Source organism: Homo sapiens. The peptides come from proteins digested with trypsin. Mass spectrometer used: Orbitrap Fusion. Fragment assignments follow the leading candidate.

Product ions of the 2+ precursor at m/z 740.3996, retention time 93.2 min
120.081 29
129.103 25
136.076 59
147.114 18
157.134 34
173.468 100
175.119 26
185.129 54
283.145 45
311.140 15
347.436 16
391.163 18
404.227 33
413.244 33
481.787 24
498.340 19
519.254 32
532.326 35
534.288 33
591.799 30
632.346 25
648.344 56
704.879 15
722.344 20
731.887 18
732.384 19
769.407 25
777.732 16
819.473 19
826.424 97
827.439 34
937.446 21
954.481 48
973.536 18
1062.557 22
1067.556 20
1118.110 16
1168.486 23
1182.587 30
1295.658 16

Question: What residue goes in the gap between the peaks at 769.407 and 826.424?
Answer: Peak-to-peak difference 57.017; matches glycine (G), residue mass 57.021.

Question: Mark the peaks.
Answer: {"826.424": "y8", "648.344": "y12(2+)", "185.129": "b2", "954.481": "y9", "157.134": "a2", "534.288": "y10(2+)", "413.244": "b4", "404.227": "y4", "519.254": "y5", "1182.587": "y11", "591.799": "y11(2+)", "175.119": "y1", "632.346": "y6", "769.407": "y7", "937.446": "y9-17", "1067.556": "y10", "732.384": "prec-17(2+) iso1", "731.887": "prec-17(2+)", "1295.658": "y12", "704.879": "y13(2+)"}

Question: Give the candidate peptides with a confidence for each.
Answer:
#1 ALLDLQGHLDAASR: very high, 99%

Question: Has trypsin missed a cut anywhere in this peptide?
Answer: None were missed.

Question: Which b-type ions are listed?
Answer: b2 and b4.

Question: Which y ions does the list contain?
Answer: y1, y4, y5, y6, y7, y8, y9, y10, y11, y12 and y13.